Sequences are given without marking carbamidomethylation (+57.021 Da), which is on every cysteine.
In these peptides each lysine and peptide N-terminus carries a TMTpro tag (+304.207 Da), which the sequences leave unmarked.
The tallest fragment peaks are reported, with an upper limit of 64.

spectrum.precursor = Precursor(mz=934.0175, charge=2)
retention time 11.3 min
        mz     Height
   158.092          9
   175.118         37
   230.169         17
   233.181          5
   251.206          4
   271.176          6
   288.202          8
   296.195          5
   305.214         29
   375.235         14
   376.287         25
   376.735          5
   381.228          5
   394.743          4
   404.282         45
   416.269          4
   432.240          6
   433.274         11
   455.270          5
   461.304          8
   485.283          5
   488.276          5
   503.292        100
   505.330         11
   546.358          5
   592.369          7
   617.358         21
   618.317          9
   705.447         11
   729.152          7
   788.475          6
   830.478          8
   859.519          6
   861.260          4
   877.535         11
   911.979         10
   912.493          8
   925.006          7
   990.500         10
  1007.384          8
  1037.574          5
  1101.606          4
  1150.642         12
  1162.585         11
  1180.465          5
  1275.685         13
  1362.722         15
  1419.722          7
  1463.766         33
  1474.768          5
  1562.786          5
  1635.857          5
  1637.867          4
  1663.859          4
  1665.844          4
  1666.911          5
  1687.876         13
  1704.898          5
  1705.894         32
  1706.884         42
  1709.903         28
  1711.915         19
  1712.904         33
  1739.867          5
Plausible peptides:
  VTSLTACLVDQSLR (0.99)
PTMs: only the fixed ones | Intensity explained: 56% | Bonds covered: 12 of 13 | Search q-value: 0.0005 | From protein: Thy-1 membrane glycoprotein (THY1, P04216) | Position in protein: 22-35 | Protein's organism: Homo sapiens | Neutral mass: 1866.020 Da
Assigned peaks: 158.092: y1-17, 175.118: y1, 271.176: y2-17, 288.202: y2, 305.214: whole tag, 375.235: y3, 376.287: a1, 404.282: b1, 485.283: y4-18, 503.292: y4, 505.330: b2, 592.369: b3, 618.317: y5, 705.447: b4, 788.475: b5-18, 830.478: y7, 859.519: b6-18, 877.535: b6, 925.006: precursor-18^2+, 990.500: y8, 1037.574: b7, 1150.642: b8, 1162.585: y10, 1275.685: y11, 1362.722: y12, 1463.766: y13, 1474.768: b11-18, 1562.786: b12-17

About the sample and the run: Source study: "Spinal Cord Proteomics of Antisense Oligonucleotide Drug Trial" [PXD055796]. This sample is of Homo sapiens origin. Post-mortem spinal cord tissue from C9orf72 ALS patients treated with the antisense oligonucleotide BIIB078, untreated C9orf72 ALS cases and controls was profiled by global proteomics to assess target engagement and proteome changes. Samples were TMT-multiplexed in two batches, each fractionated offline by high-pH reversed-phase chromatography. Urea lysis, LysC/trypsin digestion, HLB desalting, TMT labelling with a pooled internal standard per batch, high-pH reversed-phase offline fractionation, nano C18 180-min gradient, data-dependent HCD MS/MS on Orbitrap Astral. The sample: run type: fraction series; material: spinal cord tissue; extract: high-pH reversed-phase peptide fraction; fraction: 06. Protease for the digest: trypsin. Instrument: Orbitrap Astral; fragmentation: HCD.